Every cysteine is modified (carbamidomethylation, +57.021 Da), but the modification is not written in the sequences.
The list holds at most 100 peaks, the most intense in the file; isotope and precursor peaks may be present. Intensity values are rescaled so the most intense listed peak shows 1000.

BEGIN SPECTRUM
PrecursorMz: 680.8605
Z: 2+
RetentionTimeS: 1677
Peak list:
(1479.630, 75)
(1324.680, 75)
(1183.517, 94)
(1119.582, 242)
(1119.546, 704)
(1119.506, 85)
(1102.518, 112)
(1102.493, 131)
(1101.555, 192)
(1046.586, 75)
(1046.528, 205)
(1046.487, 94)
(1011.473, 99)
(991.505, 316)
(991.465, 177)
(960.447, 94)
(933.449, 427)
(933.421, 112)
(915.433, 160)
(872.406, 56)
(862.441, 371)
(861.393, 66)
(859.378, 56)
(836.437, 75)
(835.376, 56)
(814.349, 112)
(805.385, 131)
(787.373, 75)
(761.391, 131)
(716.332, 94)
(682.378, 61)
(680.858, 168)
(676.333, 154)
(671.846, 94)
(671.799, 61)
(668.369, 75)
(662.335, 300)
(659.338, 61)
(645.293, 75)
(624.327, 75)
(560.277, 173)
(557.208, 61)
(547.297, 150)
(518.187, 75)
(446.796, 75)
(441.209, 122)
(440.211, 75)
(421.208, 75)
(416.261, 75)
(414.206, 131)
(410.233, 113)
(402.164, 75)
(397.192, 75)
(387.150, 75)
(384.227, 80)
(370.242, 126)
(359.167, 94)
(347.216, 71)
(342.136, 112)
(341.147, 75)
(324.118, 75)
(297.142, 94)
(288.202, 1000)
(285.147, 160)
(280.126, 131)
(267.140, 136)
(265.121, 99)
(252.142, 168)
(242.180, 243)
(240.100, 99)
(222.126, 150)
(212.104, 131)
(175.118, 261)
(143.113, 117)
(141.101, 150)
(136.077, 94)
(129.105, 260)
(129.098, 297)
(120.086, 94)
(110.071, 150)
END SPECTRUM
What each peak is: y1 +R = 175.118, y2 +I = 288.202, y5 +QMD = 662.335, y6 +V = 761.391, y7 +T = 862.441, y8 +E = 991.505, y9 +Q = 1119.546, y9(2+) = 560.277, y10(2+) +K = 624.327, b3 +LKQ = 370.242, y5-NH3 = 645.293, y9-H2O = 1101.555, y9-NH3 = 1102.518
Best hit: LKQETVQMDIR
Assignment confidence: near certain
Theoretical neutral mass: 1359.7180 Da
Mass error: -8.5 ppm
Share of listed intensity explained: 33%
Bonds covered: 8 of 10
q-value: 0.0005
Protein's organism: Mus musculus
Order not fixed by the main ion series: Q7-D9

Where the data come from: Organism(s): Mus musculus. Testis lysates immunoprecipitated with anti-GFP mAb magnetic beads; SDS elution, TCA precipitation, reduction/alkylation, trypsin digestion; nanoLC C18 90 min gradient on TripleTOF 5600, IDA mode. The sample: material: testis; genotype: PRSS37-EGFP knock-in heterozygous; extract: anti-GFP immunoprecipitation. Proteolytic enzyme: trypsin. Spectra were acquired on TripleTOF 5600.